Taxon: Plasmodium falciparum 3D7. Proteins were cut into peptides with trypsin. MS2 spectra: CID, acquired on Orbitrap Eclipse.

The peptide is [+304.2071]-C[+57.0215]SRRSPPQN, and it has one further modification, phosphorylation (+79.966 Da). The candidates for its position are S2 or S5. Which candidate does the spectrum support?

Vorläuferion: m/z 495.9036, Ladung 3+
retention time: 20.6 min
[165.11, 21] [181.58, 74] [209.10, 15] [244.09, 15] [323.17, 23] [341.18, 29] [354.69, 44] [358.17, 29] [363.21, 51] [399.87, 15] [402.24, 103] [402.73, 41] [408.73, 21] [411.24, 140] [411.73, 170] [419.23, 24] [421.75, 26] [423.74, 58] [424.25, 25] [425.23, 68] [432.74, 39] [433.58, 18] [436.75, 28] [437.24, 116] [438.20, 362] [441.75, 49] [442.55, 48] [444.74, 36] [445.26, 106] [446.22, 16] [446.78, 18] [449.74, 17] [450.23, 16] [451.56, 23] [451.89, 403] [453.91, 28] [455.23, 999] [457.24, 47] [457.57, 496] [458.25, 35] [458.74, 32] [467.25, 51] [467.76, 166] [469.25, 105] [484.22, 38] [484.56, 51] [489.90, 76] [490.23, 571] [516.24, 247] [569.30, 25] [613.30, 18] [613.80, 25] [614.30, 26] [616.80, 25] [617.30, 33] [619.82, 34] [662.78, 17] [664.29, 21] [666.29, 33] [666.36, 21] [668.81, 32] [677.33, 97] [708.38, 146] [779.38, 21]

b3^2 at 354.69, b4^2 at 432.74 and b3 at 708.38 can be explained by S5 but not by S2. S5 carries the modification: [+304.2071]-C[+57.0215]SRRS[+79.9663]PPQN.

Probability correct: 0.98
Fragment assignments:
- 358.17: y3
- 455.23: y4
- 708.38: b3
- 354.69: b3^2
- 432.74: b4^2
- 516.24: b5^2
- 613.30: b7^2
- 677.33: b8^2
- 244.09: y2-NH3
- 438.20: y4-NH3
- 423.74: b4-H2O^2
- 467.25: b5-H3PO4^2
- 668.81: b8-NH3^2
- 489.90: precursor-H2O^3
- 490.23: precursor-NH3^3
- 323.17: PPQ internal
- 613.80: b7^2+i
- 614.30: b7^2+2i